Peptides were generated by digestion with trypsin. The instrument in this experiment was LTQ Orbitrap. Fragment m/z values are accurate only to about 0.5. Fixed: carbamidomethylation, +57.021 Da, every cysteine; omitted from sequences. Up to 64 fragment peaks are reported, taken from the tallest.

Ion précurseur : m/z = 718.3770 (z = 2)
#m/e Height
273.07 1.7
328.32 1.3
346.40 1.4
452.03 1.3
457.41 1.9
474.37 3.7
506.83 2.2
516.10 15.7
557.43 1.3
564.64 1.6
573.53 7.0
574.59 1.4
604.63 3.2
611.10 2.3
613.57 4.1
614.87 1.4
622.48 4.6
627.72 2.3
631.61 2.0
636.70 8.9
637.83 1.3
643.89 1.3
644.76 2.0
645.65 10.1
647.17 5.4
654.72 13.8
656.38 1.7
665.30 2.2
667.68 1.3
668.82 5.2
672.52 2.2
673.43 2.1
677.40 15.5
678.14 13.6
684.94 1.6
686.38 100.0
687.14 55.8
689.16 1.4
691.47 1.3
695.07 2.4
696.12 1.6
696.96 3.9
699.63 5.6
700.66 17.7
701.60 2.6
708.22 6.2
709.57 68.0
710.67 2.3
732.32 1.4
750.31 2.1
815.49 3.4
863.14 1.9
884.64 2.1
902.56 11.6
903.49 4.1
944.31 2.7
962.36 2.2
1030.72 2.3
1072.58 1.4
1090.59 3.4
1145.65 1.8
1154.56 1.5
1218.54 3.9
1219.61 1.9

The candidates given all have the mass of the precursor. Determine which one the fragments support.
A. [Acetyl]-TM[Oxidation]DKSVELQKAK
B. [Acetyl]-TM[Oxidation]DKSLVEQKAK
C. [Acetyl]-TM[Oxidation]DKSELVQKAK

Chosen: C ([Acetyl]-TM[Oxidation]DKSELVQKAK). Matched b and y fragment ions: 14 for A, 14 for B and 17 for C.

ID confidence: 99%
Marked peaks: 474.37 [y4] | 506.83 [y9-H2O^2+] | 516.10 [y9^2+ or b4-H2O] | 645.65 [b11^2+] | 686.38 [y6] | 709.57 [p-H2O^2+] | 750.31 [b6] | 815.49 [y7] | 884.64 [y8-H2O] | 902.56 [y8] | 903.49 [y8 13C] | 962.36 [b8] | 1030.72 [y9] | 1090.59 [b9] | 1218.54 [b10] | 1219.61 [b10 13C]